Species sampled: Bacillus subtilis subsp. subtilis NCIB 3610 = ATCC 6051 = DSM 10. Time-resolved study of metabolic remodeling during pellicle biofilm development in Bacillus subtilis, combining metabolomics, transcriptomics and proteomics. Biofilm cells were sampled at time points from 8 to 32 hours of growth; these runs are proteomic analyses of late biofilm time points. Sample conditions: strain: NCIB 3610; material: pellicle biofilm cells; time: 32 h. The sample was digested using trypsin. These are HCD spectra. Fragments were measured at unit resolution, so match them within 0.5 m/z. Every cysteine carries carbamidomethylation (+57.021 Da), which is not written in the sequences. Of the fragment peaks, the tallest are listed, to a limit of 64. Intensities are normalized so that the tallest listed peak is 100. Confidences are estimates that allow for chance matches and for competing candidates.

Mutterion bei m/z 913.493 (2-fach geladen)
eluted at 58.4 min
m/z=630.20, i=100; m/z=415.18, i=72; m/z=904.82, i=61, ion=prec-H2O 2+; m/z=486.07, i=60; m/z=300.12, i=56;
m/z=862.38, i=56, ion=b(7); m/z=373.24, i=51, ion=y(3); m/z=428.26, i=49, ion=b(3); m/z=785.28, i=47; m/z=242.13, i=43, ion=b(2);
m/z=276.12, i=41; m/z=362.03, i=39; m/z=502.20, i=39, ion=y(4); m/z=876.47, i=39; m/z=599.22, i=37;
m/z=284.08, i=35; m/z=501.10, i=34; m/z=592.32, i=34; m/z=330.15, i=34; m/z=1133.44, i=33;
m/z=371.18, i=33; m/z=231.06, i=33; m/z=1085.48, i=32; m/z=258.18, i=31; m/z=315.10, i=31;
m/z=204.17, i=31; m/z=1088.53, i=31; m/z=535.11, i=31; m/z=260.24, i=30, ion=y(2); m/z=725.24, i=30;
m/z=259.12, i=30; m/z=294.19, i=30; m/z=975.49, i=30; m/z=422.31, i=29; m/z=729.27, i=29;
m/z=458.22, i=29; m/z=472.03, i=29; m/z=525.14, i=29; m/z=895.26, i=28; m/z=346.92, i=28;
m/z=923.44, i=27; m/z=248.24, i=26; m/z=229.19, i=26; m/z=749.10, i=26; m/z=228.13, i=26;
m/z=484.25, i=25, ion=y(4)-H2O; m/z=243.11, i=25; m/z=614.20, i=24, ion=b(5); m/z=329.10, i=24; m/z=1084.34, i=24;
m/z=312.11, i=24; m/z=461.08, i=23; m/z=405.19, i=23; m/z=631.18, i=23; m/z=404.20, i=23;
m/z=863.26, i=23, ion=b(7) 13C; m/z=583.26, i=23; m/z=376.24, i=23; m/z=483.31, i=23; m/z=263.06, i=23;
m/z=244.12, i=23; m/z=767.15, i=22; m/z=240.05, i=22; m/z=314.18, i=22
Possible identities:
1) LKWEGTFADYLEIIK (confidence 99%)
Mods: none; Calculated monoisotopic mass: 1824.9662 Da; Bonds covered: 7 of 14; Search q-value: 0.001; Protein: ATP-dependent protease PrkA (prkA, P39134); Species: Bacillus subtilis; Measured neutral mass: 1824.971 Da; Order not shown by the fragments: L1-K2, E4-G5, T6-F7, A8-L11, I14-K15